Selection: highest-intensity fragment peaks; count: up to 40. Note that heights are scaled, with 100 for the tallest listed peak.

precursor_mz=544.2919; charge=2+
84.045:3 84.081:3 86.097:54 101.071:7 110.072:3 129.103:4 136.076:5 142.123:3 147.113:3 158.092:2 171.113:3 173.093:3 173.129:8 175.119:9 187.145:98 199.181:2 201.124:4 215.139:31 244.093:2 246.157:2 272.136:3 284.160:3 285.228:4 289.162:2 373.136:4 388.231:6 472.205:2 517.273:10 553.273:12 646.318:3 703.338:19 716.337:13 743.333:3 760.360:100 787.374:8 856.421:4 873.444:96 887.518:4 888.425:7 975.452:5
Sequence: TIIGGEEVNR
Conf.: 99%
Calculated monoisotopic mass: 1086.5669 Da; Matched intensity: 82%; Bond coverage: 8 of 9; Protein match: Glycosyltransferase (FUT82_00125, A0A0B7GTY2); Observed mass: 1086.569 Da; Order not shown by the fragments: T1-I2
Peak assignments:
y1	175.119
y2	289.162
y3	388.231
y4	517.273
y5	646.318
y6	703.338
y7	760.360
y8	873.444
b2	215.139
y1-NH3	158.092
y2-NH3	272.136
y7-NH3	743.333
y8-NH3	856.421
a2	187.145
IG internal	171.113
GGE internal	244.093
GGEE internal	373.136
EEVN internal	472.205
imm(E-H2O)	84.045
imm(L/I)	86.097

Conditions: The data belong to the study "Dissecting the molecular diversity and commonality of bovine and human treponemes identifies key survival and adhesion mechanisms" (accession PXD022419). Conditions of this sample: organism: Treponema phagedenis; material: cell pellet. The proteins underwent trypsin digestion. The spectra were recorded on Q Exactive.